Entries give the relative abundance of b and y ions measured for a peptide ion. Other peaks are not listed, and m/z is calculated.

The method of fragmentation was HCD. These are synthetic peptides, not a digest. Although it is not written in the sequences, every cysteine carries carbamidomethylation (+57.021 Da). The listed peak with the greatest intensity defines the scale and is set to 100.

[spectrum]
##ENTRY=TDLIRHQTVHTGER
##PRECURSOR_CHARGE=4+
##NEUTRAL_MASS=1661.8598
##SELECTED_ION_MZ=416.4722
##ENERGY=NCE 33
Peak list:
462.2307/100.0 "y4+"
599.2896/80.7 "y5+"
482.9357/45.0 "y12+++"
300.1484/43.3 "y5++"
361.1830/43.1 "y3+"
483.2618/41.5 "b8++"
521.2780/40.6 "y13+++"
175.1190/30.9 "y1+"
217.0819/28.0 "b2+"
445.2410/23.4 "y11+++"
432.7379/20.7 "b7++"
667.3578/19.1 "y11++"
698.3580/17.8 "y6+"
799.4057/14.0 "y7+"
610.8158/12.6 "y10++"
532.7653/7.1 "y9++"
349.6826/5.7 "y6++"
680.3600/5.6 "b12++"
407.5463/5.3 "y10+++"
864.4686/5.1 "b7+"
464.2358/4.9 "y8++"
231.6190/4.1 "y4++"
781.4133/3.7 "y13++"
330.1660/3.5 "b3+"
927.4643/3.3 "y8+"
368.7086/3.0 "b6++"
400.2065/2.6 "y7++"
401.2194/1.8 "b10+++"
965.5163/1.7 "b8+"
723.8998/0.9 "y12++"

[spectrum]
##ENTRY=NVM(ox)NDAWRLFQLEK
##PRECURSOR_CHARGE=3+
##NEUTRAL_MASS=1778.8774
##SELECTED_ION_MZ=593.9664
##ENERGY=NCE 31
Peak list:
783.8903/100.0 "y12++"
710.3726/36.5 "y11++"
147.1128/24.4 "y1+"
214.1186/20.7 "b2+"
595.8376/13.3 "y9++"
276.1554/8.3 "y2+"
560.3191/5.2 "y8++"
833.4245/5.1 "y13++"
389.2395/4.6 "y3+"
653.3511/4.4 "y10++"

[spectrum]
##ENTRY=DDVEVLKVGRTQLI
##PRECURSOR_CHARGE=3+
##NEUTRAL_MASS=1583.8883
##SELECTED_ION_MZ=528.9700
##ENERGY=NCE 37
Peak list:
786.4832/100.0 "y7+"
687.4148/77.3 "y6+"
231.0612/60.8 "b2+"
914.5782/53.2 "y8+"
132.1019/47.7 "y1+"
457.7927/33.5 "y8++"
628.3903/29.8 "y11++"
1027.6622/21.0 "y9+"
459.1722/17.6 "b4+"
514.3348/17.4 "y9++"
677.9245/16.1 "y12++"
330.1296/14.6 "b3+"
245.1860/8.1 "y2+"
563.8690/7.9 "y10++"
558.2406/5.3 "b5+"
1126.7307/5.2 "y10+"
670.8621/4.5 "b12++"
630.3933/3.8 "y5+"
735.4379/3.6 "y13++"

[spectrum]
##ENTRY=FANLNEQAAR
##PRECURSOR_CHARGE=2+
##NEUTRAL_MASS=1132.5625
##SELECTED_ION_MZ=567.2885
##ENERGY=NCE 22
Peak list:
688.3373/100.0 "y6+"
458.2358/80.8 "y8++"
333.1557/77.7 "b3+"
219.1128/73.6 "b2+"
915.4643/55.9 "y8+"
574.2944/41.4 "y5+"
445.2518/35.3 "y4+"
446.2398/34.2 "b4+"
801.4213/33.2 "y7+"
317.1932/28.1 "y3+"
689.3253/26.3 "b6+"
246.1561/22.8 "y2+"
175.1190/19.8 "y1+"
493.7543/19.0 "y9++"
560.2827/10.8 "b5+"
986.5014/9.6 "y9+"
401.2143/6.4 "y7++"
817.3839/2.7 "b7+"
888.4210/2.3 "b8+"
959.4581/2.2 "b9+"
344.6723/0.9 "y6++"

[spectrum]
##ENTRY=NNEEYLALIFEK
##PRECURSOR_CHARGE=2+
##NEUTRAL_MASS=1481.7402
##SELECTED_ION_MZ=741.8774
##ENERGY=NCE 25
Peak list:
996.5764/100.0 "y8+"
229.0931/95.2 "b2+"
720.4291/92.7 "y6+"
1125.6190/89.4 "y9+"
423.2238/82.9 "y3+"
833.5131/80.6 "y7+"
1254.6616/65.4 "y10+"
358.1357/58.4 "b3+"
536.3079/47.7 "y4+"
649.3920/45.0 "y5+"
487.1783/38.9 "b4+"
650.2416/15.1 "b5+"
276.1554/13.8 "y2+"
147.1128/12.1 "y1+"
947.4469/10.5 "b8+"
834.3629/9.9 "b7+"
763.3257/8.3 "b6+"
1060.5310/5.9 "b9+"
684.8559/3.9 "y11++"
627.8345/2.0 "y10++"
1368.7046/1.6 "y11+"
498.7919/1.1 "y8++"
1207.5994/0.9 "b10+"